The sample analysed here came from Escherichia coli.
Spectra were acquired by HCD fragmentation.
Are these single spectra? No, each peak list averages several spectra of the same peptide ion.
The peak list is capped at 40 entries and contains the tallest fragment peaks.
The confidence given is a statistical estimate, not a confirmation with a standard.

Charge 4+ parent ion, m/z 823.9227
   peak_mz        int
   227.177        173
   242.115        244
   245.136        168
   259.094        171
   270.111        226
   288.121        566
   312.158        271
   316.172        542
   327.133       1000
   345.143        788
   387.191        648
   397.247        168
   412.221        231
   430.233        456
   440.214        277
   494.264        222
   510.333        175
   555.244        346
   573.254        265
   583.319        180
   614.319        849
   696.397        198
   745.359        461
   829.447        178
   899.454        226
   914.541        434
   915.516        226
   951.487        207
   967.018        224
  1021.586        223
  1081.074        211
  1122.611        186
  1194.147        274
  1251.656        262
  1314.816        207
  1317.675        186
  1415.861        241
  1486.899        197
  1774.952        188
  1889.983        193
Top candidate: DATGIDPVSLIAFDKVVM(ox)TADAVKQVEEMLA, probability 30% / DATGIDPVSLIAFDKVVMTADAVKQVEEM(ox)LA, probability 25% / another sequence or form, probability 45%
These differ only in where the modification sits.
Assignments (top candidate):
288.12: b3
345.14: b4
573.25: b6
316.17: y3-H2O
270.11: b3-H2O
327.13: b4-H2O
440.21: b5-H2O
555.24: b6-H2O
951.49: b10-H2O
312.16: internal-DPV
387.19: internal-TGID
397.25: internal-PVSL
510.33: internal-PVSLI